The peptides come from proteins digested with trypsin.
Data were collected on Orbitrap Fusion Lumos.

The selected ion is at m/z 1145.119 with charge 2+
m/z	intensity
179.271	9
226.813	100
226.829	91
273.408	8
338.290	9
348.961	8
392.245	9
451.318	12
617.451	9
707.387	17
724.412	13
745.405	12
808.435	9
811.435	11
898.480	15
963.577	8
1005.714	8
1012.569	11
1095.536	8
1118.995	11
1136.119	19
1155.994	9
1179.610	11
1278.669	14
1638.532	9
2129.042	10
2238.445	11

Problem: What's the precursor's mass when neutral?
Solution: With 1.00728 as the proton mass, (m/z − 1.00728) × 2 = 2288.223 Da.

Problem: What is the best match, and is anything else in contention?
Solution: (tmtpro)-SLSDTLEEVLSSSGEK(tmtpro) [very high]

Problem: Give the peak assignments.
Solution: b1 (392.245) | y1 (451.318) | b4 (707.387) | y4 (724.412) | b5 (808.435) | y6 (898.480) | parent-H2O++ (1136.119) | b8 (1179.610) | b9 (1278.669)

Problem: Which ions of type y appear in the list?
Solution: y1, y4 and y6.

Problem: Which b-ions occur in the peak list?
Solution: b1, b4, b5, b8 and b9.

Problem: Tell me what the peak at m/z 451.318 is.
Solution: m/z 451.318 is labelled y1, which refers to the last residue (K), charge 1+.